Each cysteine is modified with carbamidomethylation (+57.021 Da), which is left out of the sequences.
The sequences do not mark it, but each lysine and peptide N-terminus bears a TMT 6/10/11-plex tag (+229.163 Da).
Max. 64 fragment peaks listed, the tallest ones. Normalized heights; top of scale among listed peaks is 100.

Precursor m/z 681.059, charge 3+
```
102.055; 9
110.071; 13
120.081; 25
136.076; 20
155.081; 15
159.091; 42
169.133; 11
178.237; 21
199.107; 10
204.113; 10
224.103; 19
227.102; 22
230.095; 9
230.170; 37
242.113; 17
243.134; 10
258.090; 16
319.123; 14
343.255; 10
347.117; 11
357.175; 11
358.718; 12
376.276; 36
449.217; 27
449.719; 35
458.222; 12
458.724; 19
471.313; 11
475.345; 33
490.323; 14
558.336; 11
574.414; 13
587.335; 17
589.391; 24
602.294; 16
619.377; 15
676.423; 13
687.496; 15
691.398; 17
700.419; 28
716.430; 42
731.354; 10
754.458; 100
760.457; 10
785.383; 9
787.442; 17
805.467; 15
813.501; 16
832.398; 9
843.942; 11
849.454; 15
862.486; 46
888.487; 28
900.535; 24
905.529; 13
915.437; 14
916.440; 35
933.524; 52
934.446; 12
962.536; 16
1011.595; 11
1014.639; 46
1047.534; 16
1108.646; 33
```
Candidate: LFVSEGAPGSLPVLAAAGR
Confidence in the match: 0.99
Elemental formula: C90[13C]4H154N23[15N]O26
Monoisotopic mass: 2040.1571 Da
Protein match: Methionine--tRNA ligase, cytoplasmic (MARS1, A0ABI7YV69)
Residues: 3-21
Organism: Felis catus
Observed mass: 2040.155 Da
Fragment annotation: 102.055 immonium E, 120.081 immonium F, 224.103 internal-PGS-H2O, 230.170 tag ion, 242.113 internal-PGS, 343.255 b1, 490.323 b2, 558.336 y6, 589.391 b3, 676.423 b4, 754.458 y8, 805.467 b5, 862.486 b6, 905.529 a7, 933.524 b7, 1011.595 y11, 1108.646 y12

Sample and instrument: Sample species: Felis catus. Recorded for this sample: material: kidney medulla. Digestion protease: trypsin. Measurements were performed with Orbitrap Fusion Lumos as the instrument.